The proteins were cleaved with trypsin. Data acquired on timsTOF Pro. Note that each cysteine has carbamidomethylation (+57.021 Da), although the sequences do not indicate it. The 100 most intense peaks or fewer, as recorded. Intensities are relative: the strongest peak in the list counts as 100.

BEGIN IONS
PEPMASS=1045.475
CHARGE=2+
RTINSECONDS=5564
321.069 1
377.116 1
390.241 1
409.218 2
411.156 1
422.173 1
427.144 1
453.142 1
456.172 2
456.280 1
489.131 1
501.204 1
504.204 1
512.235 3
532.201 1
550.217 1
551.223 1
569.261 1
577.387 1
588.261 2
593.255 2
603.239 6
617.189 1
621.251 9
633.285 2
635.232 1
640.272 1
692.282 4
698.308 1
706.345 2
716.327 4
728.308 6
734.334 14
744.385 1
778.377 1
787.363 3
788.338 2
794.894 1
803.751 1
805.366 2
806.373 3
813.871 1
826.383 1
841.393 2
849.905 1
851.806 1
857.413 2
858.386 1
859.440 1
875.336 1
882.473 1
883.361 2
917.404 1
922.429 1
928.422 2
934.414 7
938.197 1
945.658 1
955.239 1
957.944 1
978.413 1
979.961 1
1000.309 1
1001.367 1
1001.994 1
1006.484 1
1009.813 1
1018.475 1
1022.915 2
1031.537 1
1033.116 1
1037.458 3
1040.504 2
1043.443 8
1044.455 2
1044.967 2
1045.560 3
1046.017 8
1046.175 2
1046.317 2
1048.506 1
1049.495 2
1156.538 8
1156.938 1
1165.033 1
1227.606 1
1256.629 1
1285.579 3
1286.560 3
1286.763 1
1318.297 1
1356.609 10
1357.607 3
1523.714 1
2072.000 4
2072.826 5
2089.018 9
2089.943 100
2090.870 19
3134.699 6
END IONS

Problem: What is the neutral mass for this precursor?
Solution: 2088.935 Da, the result of (m/z minus 1.00728) times 2.

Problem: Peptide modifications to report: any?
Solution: No.

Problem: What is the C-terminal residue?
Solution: Lysine, symbol K.

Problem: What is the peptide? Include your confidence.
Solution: TAFDDAIAELDSLSEDSYK [0.99]

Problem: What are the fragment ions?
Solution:
512.235: y4
532.201: b5-H2O
550.217: b5
593.255: a6
603.239: b6-H2O
621.251: b6
716.327: b7-H2O
728.308: y6
734.334: b7
787.363: b8-H2O
805.366: b8
841.393: y7
928.422: y8
934.414: b9
1043.443: y9
1044.455: y9 M+1
1156.538: y10
1285.579: y11
1356.609: y12
1357.607: y12 M+1
1523.714: y14-NH3
2089.943: prec

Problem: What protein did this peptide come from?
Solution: 14-3-3 protein beta/alpha-A (LOC106600193, A0ABM3EAP0, Salmo salar), residues 200 to 218; the same sequence is also encoded elsewhere (other genes: 2).

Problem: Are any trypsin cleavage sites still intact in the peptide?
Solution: Missed sites: 0.

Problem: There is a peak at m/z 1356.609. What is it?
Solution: The peak at m/z 1356.609 comes from y12, that is, the last 12 residues (AELDSLSEDSYK), charge 1+.